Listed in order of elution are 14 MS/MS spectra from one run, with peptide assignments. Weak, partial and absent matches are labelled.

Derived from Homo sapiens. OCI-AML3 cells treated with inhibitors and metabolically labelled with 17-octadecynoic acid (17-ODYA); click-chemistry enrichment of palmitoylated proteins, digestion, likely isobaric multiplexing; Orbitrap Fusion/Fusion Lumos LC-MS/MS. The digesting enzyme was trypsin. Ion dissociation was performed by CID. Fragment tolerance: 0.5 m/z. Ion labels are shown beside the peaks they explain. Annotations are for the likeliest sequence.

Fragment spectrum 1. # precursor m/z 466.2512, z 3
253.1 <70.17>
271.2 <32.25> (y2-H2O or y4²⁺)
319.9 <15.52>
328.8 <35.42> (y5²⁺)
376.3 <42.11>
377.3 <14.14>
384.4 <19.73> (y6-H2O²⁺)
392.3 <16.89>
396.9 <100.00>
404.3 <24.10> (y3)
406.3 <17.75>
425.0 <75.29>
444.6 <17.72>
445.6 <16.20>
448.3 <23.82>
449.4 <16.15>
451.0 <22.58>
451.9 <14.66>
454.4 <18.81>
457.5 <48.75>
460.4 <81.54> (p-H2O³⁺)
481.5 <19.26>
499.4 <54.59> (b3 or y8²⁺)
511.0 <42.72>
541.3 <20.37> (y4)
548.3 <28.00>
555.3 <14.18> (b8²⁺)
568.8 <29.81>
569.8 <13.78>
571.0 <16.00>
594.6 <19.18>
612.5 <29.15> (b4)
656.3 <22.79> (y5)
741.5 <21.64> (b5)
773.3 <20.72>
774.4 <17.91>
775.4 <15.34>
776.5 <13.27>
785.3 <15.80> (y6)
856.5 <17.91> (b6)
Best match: (tmt)-LGVIEDHS(fo)NR, favoured
Measured neutral mass: 1395.732 Da

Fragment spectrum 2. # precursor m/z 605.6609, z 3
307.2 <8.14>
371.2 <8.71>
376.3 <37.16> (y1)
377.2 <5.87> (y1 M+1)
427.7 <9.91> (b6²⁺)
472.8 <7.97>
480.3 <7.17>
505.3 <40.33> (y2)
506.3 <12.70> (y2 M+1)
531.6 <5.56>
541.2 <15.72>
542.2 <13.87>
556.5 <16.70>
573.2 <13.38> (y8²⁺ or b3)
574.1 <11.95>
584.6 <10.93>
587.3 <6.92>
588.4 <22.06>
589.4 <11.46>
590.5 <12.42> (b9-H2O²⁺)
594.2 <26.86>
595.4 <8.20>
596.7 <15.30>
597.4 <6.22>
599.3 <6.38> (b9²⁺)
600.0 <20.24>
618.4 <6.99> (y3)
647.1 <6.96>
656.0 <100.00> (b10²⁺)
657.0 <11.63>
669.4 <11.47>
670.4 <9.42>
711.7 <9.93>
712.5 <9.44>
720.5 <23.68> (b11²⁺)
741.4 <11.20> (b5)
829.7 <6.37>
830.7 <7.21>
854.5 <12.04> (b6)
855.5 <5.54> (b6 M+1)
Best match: (tmt)-NS(fo)NPALNDNLEK(tmt), probable
Species: Homo sapiens; Measured neutral mass: 1813.961 Da

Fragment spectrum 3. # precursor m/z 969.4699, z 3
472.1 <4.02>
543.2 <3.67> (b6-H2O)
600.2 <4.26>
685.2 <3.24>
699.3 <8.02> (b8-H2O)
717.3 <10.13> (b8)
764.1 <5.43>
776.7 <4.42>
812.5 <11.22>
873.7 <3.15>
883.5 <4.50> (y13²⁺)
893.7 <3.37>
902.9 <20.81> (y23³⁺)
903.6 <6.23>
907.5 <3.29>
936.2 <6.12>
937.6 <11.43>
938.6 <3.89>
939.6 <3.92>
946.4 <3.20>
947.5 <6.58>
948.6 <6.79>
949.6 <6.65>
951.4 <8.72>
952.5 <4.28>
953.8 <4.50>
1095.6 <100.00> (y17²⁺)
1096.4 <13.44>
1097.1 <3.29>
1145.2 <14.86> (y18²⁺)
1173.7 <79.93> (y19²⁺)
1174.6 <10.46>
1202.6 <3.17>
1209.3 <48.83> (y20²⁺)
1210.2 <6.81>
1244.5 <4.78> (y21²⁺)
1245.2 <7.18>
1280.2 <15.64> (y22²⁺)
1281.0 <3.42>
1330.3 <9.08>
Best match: SIM(ox)AAAGVPVVEGYHGEDQSDQC(cam)LK(tmt), probable
Species: Homo sapiens; Measured neutral mass: 2905.388 Da

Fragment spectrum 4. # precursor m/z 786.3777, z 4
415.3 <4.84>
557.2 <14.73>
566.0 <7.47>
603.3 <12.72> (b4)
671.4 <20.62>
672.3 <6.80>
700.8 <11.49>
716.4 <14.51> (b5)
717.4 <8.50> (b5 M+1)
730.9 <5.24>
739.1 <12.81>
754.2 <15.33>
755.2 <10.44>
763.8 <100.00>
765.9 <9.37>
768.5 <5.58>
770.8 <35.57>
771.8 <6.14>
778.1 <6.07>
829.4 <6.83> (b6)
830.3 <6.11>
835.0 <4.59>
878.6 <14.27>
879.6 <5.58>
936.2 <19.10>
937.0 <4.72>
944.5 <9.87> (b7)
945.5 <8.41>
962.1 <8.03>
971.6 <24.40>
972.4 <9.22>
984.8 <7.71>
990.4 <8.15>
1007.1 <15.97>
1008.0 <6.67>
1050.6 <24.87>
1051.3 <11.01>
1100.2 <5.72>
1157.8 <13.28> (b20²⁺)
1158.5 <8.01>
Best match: (tmt)-TASNIIDVSAADSQGMEQHEYM(ox)DRAR isolated at M+2, outside chance or (tmt)-TASNIIDVSAADSQGM(ox)EQHEYMDRAR isolated at M+2, outside chance
The peaks do not settle the modification site.
Measured neutral mass: 3141.482 Da (M+2 peak)

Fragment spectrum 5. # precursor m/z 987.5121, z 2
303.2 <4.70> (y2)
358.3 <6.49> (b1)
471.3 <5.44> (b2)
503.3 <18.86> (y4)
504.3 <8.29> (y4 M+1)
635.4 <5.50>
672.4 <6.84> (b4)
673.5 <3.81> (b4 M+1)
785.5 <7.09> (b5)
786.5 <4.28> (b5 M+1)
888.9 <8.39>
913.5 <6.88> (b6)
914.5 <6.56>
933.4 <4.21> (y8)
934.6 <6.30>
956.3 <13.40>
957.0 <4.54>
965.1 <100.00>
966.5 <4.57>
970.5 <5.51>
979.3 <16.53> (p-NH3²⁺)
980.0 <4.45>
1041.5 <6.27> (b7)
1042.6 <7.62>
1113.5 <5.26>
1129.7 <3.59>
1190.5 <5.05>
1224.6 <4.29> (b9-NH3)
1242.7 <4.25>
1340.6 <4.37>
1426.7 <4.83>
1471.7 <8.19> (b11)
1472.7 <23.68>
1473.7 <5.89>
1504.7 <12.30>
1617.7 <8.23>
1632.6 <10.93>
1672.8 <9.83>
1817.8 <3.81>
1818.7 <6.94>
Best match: (tmt)-QISNLQQSIS(fo)DAEQR, uncertain or (tmt)-QISNLQQS(fo)ISDAEQR, outside chance
The peaks do not settle the modification site.
Species: Homo sapiens; Measured neutral mass: 1973.010 Da

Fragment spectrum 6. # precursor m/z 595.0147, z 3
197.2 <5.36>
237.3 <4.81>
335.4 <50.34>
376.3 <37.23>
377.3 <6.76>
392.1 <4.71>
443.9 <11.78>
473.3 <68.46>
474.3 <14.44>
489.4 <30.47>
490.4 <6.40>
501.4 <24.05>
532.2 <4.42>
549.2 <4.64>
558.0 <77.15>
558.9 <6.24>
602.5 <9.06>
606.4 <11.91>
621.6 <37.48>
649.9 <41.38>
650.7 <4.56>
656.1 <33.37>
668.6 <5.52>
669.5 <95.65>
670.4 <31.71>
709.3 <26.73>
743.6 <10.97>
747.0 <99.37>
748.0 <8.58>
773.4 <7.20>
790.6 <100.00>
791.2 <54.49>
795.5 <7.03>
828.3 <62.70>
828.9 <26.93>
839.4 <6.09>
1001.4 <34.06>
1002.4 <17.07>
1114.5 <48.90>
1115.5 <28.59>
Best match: not identified
Measured neutral mass: 1782.022 Da

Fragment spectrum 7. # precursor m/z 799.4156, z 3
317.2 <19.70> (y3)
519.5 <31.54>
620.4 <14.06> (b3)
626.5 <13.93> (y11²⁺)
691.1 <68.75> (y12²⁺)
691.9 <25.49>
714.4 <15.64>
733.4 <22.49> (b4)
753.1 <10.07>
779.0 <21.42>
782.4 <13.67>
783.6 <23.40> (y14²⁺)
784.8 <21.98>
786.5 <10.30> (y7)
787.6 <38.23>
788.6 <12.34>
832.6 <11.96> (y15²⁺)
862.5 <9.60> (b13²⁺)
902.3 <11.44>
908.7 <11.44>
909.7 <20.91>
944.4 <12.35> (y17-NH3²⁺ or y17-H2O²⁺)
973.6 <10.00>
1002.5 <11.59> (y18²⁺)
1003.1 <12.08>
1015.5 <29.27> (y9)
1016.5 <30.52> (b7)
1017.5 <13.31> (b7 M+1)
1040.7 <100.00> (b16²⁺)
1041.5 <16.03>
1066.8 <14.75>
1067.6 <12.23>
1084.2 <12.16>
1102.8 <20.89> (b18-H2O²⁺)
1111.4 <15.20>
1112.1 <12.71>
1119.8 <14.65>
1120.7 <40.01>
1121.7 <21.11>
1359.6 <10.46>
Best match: (tmt)-YVQLPADEVDTQLLQDAAR + a sodium ion in place of a proton (+21.982 Da) (site open), probable
Species: Homo sapiens; Measured neutral mass: 2395.225 Da

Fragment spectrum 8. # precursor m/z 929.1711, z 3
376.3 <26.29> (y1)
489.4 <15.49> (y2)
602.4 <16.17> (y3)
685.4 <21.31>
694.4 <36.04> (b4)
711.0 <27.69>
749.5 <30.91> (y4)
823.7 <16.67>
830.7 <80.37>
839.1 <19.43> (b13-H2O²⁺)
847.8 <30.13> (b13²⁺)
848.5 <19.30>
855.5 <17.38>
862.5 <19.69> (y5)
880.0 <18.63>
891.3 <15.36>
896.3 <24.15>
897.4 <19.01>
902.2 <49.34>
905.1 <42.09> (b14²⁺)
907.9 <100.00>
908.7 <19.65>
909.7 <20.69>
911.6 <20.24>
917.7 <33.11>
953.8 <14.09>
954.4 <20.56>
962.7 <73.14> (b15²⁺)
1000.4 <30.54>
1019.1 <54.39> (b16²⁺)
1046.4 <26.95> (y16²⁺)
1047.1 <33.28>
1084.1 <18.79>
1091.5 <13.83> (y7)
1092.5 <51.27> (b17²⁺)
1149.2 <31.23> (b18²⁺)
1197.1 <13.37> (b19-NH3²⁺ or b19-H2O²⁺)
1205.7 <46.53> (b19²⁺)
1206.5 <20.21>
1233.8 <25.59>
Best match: (tmt)-IITHPNFNGNT(fo)LDNDIM(ox)LIK(tmt), outside chance or (tmt)-IIT(fo)HPNFNGNTLDNDIM(ox)LIK(tmt), outside chance
The peaks do not settle the modification site.
Measured neutral mass: 2784.491 Da

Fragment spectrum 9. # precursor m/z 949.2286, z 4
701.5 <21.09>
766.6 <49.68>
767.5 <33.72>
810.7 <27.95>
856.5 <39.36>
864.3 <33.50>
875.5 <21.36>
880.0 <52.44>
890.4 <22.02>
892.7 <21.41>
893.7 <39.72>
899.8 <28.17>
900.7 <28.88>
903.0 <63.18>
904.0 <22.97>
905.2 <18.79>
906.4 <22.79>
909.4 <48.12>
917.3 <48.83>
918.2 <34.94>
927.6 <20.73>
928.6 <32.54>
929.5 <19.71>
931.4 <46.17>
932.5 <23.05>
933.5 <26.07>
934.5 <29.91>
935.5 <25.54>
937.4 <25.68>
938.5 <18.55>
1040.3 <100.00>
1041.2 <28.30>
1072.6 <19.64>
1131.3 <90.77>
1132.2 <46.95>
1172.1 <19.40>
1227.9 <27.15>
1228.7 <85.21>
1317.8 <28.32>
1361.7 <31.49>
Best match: no peptide assigned
Measured neutral mass: 3792.885 Da

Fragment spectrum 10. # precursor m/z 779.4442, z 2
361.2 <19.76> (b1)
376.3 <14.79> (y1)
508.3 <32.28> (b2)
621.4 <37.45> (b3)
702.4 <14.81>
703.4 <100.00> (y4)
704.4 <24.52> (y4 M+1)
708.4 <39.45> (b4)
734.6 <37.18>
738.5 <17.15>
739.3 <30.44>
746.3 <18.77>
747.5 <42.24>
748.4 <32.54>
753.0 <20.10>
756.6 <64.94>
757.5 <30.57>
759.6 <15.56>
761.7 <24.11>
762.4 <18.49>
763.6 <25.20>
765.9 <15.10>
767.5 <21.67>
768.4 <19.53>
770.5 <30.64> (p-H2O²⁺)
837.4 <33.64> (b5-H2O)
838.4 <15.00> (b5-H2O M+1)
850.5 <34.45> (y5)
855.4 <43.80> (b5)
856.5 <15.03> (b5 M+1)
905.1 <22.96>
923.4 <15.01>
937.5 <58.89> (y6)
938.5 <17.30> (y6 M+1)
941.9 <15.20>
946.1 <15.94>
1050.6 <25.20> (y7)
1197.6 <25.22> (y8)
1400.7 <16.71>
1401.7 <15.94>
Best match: (tmt)-MFLSFPTT(fo)K(tmt), uncertain or (tmt)-MFLSFPT(fo)TK(tmt), uncertain
The peaks do not settle the modification site.
Measured neutral mass: 1556.874 Da

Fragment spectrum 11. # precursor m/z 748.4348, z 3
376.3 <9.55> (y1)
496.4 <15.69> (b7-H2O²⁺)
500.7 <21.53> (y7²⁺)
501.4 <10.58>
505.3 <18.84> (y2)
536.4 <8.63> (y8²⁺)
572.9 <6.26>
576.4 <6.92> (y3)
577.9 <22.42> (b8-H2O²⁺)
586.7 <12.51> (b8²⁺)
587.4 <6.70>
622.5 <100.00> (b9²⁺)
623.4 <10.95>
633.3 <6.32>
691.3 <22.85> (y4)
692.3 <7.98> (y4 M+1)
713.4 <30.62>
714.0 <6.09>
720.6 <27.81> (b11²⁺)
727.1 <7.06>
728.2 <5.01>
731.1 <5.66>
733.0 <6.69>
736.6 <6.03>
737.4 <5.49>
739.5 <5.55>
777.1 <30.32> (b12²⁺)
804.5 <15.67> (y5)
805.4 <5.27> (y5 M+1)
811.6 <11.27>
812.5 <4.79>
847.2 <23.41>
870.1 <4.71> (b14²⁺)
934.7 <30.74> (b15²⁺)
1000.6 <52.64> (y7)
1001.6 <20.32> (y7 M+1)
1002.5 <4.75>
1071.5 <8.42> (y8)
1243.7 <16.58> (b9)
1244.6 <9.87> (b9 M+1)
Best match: (tmt)-IHFPLATYAPVIS(fo)AEK(tmt), uncertain
Measured neutral mass: 2242.283 Da

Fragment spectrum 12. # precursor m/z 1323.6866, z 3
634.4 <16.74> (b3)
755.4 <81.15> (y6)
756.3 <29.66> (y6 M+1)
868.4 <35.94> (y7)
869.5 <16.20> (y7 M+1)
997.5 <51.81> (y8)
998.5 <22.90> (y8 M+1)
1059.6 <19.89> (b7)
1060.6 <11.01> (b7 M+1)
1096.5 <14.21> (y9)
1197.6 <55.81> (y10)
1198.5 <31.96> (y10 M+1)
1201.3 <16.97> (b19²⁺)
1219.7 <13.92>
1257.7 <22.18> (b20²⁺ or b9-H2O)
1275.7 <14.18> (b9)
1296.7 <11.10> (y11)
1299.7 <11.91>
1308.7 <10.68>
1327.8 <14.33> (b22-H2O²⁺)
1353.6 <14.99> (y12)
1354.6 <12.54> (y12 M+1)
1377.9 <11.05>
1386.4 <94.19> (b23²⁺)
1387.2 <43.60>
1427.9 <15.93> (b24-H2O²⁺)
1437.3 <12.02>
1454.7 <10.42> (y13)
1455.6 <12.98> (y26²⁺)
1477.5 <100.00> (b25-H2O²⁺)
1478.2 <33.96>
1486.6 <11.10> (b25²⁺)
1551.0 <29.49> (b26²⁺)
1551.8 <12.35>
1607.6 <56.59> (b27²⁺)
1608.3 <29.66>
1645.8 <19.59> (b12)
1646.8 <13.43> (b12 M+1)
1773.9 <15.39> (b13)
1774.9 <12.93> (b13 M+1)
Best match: (tmt)-YLQPTQVSEQEIQGQELAELTGVTVELPEEPQR isolated at M+1, probable
Species: Homo sapiens; Measured neutral mass: 3968.038 Da (M+1 peak)

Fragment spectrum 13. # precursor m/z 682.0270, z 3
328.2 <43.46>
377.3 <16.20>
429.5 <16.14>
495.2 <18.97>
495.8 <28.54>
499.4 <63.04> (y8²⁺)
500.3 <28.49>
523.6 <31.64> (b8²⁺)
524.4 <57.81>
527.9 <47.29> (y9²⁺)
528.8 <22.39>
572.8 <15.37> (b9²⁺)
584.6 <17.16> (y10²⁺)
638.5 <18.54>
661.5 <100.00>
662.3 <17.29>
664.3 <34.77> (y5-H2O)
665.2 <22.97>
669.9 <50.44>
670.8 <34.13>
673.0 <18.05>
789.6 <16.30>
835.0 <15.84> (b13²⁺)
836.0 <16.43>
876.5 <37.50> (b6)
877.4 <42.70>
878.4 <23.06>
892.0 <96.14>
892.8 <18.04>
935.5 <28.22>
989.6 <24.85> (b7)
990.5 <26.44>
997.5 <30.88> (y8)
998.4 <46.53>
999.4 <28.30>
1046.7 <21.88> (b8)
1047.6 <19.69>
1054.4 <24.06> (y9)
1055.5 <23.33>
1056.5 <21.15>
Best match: (tmt)-VGLFTEIGPMSC(cam)FISR isolated at M+1, favoured
Measured neutral mass: 2043.059 Da (M+1 peak)

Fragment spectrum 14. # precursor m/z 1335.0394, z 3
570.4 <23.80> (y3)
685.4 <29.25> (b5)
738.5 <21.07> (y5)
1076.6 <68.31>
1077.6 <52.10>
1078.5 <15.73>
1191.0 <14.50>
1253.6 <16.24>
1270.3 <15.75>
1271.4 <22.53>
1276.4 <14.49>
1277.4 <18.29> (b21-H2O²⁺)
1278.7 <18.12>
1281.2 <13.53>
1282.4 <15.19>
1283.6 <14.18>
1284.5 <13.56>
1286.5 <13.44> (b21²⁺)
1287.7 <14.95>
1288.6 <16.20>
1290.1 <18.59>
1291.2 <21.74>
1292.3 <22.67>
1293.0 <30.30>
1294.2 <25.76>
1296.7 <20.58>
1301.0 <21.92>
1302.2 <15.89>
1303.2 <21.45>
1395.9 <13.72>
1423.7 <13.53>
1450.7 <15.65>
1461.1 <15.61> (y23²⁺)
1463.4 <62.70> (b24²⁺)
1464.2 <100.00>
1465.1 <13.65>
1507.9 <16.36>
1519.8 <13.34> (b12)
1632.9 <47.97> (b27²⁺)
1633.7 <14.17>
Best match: (tmt)-AGEVVPPAMYQFSQYVC(cam)QQTGLQIPQ(deam)LPAPPK(tmt) isolated at M+1, outside chance or (tmt)-AGEVVPPAMYQFSQYVC(cam)Q(deam)QTGLQIPQLPAPPK(tmt) isolated at M+1, outside chance or (tmt)-AGEVVPPAMYQFSQYVC(cam)QQ(deam)TGLQIPQLPAPPK(tmt) isolated at M+1, outside chance or (tmt)-AGEVVPPAMYQFSQ(deam)YVC(cam)QQTGLQIPQLPAPPK(tmt) isolated at M+1, outside chance
Measured neutral mass: 4002.096 Da (M+1 peak)